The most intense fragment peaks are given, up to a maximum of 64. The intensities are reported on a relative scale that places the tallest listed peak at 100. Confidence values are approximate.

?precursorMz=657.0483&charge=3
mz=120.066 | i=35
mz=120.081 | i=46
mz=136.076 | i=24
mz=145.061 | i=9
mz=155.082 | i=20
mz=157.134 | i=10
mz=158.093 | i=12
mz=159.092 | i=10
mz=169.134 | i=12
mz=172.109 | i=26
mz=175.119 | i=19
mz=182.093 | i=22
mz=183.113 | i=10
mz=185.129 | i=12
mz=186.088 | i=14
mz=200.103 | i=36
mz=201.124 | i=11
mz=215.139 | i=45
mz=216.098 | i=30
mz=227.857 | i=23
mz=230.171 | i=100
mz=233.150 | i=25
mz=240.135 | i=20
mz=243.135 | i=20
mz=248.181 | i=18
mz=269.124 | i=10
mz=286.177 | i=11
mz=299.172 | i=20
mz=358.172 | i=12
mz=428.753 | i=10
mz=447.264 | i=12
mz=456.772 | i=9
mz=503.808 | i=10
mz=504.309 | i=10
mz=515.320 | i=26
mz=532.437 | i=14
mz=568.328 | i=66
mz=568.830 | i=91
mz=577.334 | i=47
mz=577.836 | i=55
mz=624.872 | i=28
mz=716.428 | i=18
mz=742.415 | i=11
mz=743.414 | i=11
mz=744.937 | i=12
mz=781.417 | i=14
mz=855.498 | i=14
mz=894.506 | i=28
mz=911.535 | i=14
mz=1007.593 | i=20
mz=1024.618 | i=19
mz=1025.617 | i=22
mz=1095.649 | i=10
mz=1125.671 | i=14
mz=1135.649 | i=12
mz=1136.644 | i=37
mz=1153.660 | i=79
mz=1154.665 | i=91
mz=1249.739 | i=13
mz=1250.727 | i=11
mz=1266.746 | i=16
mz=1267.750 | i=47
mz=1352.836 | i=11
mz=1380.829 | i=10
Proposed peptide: QAVITRELIEIISGAAALT
How sure: fairly high
Mods: none
Molecular formula: C87H153N23O28
Theoretical neutral mass: 1968.1255 Da
Mass error: -1.3 ppm
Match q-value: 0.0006
Source protein: ATP synthase subunit gamma, mitochondrial (ATPsyngamma, O01666)
Protein's organism: Drosophila melanogaster
Neutral mass: 1968.123 Da
Fragment annotation: 120.066 [y(1)]; 145.061 [int(SG)]; 157.134 [int(AL-CO)]; 172.109 [a(2)]; 182.093 [b(2)-H2O]; 183.113 [int(IS-H2O)]; 185.129 [int(AL)]; 200.103 [b(2)]; 201.124 [int(IS)]; 215.139 [y(2)-H2O]; 216.098 [int(SGA)]; 233.150 [y(2)]; 243.135 [int(EL)]; 286.177 [y(3)-H2O]; 299.172 [b(3)]; 447.264 [b(8)-H2O^2+]; 503.808 [b(9)-H2O^2+]; 504.309 [b(9)-H2O^2+ isotope]; 568.328 [b(10)-H2O^2+]; 568.830 [b(10)-H2O^2+ isotope]; 577.334 [b(10)^2+]; 577.836 [b(10)^2+ isotope]; 624.872 [b(11)-H2O^2+]; 781.417 [b(7)-NH3]; 894.506 [b(8)-NH3]; 911.535 [b(8)]; 1007.593 [b(9)-NH3]; 1024.618 [b(9)]; 1025.617 [b(9) isotope]; 1125.671 [a(10)]; 1135.649 [b(10)-H2O]; 1136.644 [b(10)-NH3]; 1153.660 [b(10)]; 1154.665 [b(10) isotope]; 1266.746 [b(11)]

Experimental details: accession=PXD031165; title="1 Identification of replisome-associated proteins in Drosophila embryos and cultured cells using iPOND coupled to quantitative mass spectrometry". Species sampled: Drosophila melanogaster. The sample: extract: iPOND streptavidin pull-down of EdU-labelled nascent chromatin; multiplexed conditions: EdU pulse and thymidine chase replicates. Proteins were digested with trypsin. Ions fragmented via HCD.